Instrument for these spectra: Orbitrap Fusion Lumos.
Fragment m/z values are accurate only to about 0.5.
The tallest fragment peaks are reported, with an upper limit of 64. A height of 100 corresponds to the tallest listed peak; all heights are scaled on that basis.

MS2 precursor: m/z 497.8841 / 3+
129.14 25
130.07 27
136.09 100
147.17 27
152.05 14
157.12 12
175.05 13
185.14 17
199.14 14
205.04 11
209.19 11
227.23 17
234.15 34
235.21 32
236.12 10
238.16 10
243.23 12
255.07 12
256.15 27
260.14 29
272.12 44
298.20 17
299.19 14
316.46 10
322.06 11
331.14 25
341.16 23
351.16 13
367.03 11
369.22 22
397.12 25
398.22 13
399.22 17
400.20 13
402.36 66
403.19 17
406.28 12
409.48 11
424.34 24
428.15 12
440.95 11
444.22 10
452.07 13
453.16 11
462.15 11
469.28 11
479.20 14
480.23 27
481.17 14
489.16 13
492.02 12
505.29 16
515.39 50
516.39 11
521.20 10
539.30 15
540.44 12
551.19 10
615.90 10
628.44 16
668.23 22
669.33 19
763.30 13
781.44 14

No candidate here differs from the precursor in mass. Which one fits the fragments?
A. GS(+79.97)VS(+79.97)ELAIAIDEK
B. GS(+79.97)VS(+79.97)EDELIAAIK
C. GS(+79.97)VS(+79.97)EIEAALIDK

Candidate B. In terms of matched b and y ions, the counts are 1 for A, 6 for B and 1 for C.

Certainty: 0.98
Fragment assignments:
| m/z | ion |
|---|---|
| 147.17 | y1 |
| 260.14 | y2 |
| 331.14 | y3 |
| 402.36 | y4 |
| 515.39 | y5 |
| 628.44 | y6 |
| 489.16 | b8²⁺ |
| 403.19 | y4 iso1 |
| 516.39 | y5 iso1 |